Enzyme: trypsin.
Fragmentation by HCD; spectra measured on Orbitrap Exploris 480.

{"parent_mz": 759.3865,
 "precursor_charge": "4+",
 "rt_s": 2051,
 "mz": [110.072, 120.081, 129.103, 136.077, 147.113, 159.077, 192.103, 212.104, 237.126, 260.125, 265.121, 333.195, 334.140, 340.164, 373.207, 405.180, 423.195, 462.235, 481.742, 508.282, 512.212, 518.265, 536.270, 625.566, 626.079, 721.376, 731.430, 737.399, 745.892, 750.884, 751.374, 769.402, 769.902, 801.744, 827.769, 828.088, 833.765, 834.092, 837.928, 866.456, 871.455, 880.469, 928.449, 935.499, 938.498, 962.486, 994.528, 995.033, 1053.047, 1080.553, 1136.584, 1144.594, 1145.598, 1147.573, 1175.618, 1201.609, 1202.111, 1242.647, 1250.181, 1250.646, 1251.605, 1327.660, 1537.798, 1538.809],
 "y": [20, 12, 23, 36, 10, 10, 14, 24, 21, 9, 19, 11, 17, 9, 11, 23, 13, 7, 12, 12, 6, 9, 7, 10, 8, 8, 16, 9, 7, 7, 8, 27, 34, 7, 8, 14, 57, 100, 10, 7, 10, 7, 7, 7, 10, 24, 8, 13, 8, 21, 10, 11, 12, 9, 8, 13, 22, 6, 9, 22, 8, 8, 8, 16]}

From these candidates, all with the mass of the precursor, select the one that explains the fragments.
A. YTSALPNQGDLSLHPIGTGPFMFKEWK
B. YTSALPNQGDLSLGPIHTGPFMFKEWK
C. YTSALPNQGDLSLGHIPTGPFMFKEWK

A, peptide YTSALPNQGDLSLHPIGTGPFMFKEWK. For the b and y ions, the match counts are 17 for A, 14 for B and 14 for C.

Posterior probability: 99%
Marked peaks: 834.092 y22^3+i; 833.765 y22^3; 136.077 Y immonium; 769.902 y13^2+i; 769.402 y13^2; 212.104 int. PN; 129.103 y1-H2O; 405.180 b4-H2O; 1202.111 y21^2+i; 237.126 a2; 1080.553 y19^2; 110.072 H immonium; 265.121 b2; 334.140 b3-H2O; 995.033 y17^2+i; 423.195 b4; 1201.609 y21^2; 120.081 F immonium; 508.282 a5; 1144.594 y20^2; 333.195 y2; 159.077 int. SA; 871.455 y23^3; 837.928 y14^2; 147.113 y1; 260.125 int. TSA; 737.399 y5; 340.164 int. PNQ; 518.265 b5-H2O; 1537.798 y13; 1327.660 y11; 994.528 y17^2; 536.270 b5; 462.235 y3; 512.212 int. PNQGD